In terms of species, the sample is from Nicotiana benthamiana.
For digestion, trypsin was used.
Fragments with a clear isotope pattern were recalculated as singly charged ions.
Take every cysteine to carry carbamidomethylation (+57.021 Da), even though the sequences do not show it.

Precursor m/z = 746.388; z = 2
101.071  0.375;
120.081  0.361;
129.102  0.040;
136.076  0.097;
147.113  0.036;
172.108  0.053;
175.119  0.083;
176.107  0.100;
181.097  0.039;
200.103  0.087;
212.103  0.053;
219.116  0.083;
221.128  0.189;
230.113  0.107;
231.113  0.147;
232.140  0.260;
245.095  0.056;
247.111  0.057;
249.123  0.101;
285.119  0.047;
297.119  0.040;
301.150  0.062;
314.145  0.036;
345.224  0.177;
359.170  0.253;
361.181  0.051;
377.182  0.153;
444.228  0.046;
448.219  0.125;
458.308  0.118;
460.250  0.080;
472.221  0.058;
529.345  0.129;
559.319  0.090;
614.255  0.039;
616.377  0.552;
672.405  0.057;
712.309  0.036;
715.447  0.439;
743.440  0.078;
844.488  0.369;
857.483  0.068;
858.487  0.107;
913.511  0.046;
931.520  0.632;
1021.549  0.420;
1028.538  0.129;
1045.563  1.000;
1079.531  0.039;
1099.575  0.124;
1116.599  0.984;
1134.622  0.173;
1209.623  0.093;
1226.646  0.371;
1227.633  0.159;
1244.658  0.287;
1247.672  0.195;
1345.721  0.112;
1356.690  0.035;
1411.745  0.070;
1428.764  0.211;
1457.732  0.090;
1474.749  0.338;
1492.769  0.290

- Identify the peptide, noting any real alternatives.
  M(ox)PNIYNALVVQ(deam)GR, fairly high

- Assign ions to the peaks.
  175.12: y1
232.14: y2
361.18: y3
460.25: y4
559.32: y5
672.41: y6
743.44: y7
857.48: y8
1247.67: y11
245.10: b2
472.22: b4
1116.60: y10-NH3
181.10: b2-CH4SO
444.23: a4
136.08: immonium Y

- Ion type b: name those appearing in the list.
  b2 and b4.

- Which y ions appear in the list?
  y1, y2, y3, y4, y5, y6, y7, y8 and y11.

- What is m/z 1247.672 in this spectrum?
  m/z: 1247.672 | Ion: y11 | Description: the last 11 residues (NIYNALVVQGR), charge 1+

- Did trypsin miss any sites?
  No.